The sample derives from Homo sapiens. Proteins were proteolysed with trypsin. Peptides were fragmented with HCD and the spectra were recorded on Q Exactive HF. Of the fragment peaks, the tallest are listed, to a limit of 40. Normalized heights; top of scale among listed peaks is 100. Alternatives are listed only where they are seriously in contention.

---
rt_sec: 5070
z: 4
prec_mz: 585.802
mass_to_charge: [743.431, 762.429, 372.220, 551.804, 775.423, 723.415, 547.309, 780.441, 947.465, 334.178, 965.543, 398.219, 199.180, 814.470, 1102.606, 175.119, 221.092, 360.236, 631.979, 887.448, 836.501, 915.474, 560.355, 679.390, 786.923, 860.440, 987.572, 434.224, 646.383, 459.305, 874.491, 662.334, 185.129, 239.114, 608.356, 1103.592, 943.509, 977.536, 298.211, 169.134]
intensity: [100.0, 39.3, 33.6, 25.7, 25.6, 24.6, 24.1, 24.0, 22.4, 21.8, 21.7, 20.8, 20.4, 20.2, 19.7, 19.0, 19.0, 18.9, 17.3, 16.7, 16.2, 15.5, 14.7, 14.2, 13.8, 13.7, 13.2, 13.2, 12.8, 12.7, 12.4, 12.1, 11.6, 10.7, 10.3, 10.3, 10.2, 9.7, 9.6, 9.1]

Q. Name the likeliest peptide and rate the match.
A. YGIIC(pam)M(ox)EDLIHEIYTVGKR, probability 0.90

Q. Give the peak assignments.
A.
m/z 175.119: y1
m/z 221.092: b2
m/z 334.178: b3
m/z 360.236: y3
m/z 459.305: y4
m/z 551.804: y9++
m/z 560.355: y5
m/z 631.979: y15+++
m/z 723.415: y6
m/z 786.923: y13++
m/z 836.501: y7
m/z 860.440: y14++
m/z 947.465: y15++
m/z 965.543: y8
m/z 1102.606: y9

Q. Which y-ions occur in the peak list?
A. y1, y3, y4, y5, y6, y7, y8, y9, y13, y14 and y15.

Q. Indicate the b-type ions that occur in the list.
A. b2 and b3.

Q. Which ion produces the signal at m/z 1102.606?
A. m/z 1102.606 is assigned as y9, that is, the last 9 residues (HEIYTVGKR), charge 1+.

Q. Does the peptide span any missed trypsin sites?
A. 1; cleavage was missed after K18.